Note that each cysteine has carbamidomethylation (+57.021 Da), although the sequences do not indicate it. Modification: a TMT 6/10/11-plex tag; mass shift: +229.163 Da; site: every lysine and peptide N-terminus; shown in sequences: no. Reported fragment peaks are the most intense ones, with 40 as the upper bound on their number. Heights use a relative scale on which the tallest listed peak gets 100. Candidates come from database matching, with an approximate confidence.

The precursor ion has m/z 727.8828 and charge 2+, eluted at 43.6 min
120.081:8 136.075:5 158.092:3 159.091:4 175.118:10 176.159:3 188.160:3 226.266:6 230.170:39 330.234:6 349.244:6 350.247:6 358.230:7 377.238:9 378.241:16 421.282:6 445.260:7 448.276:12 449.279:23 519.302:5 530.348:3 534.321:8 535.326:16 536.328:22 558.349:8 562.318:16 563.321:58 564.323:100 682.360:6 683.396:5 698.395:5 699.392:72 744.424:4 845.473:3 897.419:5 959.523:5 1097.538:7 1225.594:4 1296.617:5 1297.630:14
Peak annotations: 175.12 -> y1 +R, 897.42 -> y7, 1097.54 -> y9 +SI, 358.23 -> b1 +Q, 445.26 -> b2 +S, 558.35 -> b3 +I, 744.42 -> b4 +W, 845.47 -> b5 +T, 959.52 -> b6 +N, 158.09 -> y1-NH3, 330.23 -> a1, 530.35 -> a3, 120.08 -> imm F, 159.09 -> imm W, 230.17 -> cleaved tag
ID: QSIWTNFSSR (0.90)
PTMs: only the fixed ones; Molecular formula: C62[13C]4H100N17[15N]O19; Error: -0.4 ppm; Share of listed intensity explained: 22%; Bonds covered: 7 of 9; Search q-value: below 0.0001; Stretches of unproven order: F7-S9

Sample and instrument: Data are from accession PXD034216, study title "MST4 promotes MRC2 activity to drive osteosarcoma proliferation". Sample: Homo sapiens. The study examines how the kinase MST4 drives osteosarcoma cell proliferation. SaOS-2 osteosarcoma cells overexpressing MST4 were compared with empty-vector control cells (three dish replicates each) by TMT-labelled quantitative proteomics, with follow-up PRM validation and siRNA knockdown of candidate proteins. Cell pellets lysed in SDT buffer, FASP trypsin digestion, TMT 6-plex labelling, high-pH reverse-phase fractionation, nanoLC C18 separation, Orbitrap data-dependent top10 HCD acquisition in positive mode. The sample: strain: SaOS-2; material: osteosarcoma cells; tmt mix: MST4 overexpression and empty vector control, three replicates each. The proteins underwent trypsin digestion. Spectra were acquired by HCD fragmentation; the instrument was Orbitrap Fusion.